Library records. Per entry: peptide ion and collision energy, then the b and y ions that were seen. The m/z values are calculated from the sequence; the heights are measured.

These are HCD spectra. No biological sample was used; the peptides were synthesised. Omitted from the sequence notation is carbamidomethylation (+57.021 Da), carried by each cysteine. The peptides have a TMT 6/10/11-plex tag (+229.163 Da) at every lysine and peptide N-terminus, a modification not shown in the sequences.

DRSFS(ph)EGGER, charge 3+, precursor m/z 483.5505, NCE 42
175.119  100 y1
181.095  3 y3(2+)
251.153  41 b2(2+)
294.669  18 b3(2+)
304.162  5 y2
345.197  36 b1
361.183  14 y3
368.203  5 b4(2+)
418.204  84 y4
547.247  26 y5

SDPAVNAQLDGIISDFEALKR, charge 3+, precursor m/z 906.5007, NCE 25
175.119  6 y1
358.753  12 y4(2+)
432.229  82 b2
496.808  35 y6(2+)
699.387  12 b5
739.432  59 y11(2+)
1010.057  12 y16(2+)
1143.636  100 y19(2+)
1194.668  6 y8
1240.637  24 b10
1272.192  6 b20(2+)
1307.752  12 y9
1725.886  12 b15

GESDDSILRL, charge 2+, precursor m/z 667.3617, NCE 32
287.192  4 b1
288.203  5 y2
401.287  4 y3
416.234  16 b2
503.266  4 b3
514.371  3 y4
601.403  95 y5
601.814  58 b9(2+)
618.293  59 b4
716.430  47 y6
733.320  100 b5
820.352  32 b6
918.489  10 y8
933.436  33 b7
1046.520  13 b8
1047.532  9 y9

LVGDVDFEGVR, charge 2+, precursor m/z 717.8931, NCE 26
175.119  22 y1
274.187  1 y2
331.209  38 y3
343.254  36 b1
442.323  24 b2
460.251  2 y4
499.344  3 b3
607.320  100 y5
614.371  51 b4
713.440  6 b5
722.347  3 y6
821.415  48 y7
828.466  97 b6
936.442  4 y8
975.535  8 b7
993.464  27 y9
1092.532  34 y10
1104.578  30 b8
1161.599  12 b9
1260.667  14 b10

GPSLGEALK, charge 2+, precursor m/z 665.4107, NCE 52
287.192  100 b1
376.276  54 y1
384.244  10 b2
471.276  59 b3
489.360  16 y2
560.397  16 y3
584.361  21 b4
641.382  26 b5
689.440  3 y4
746.461  5 y5
770.425  29 b6
841.462  6 b7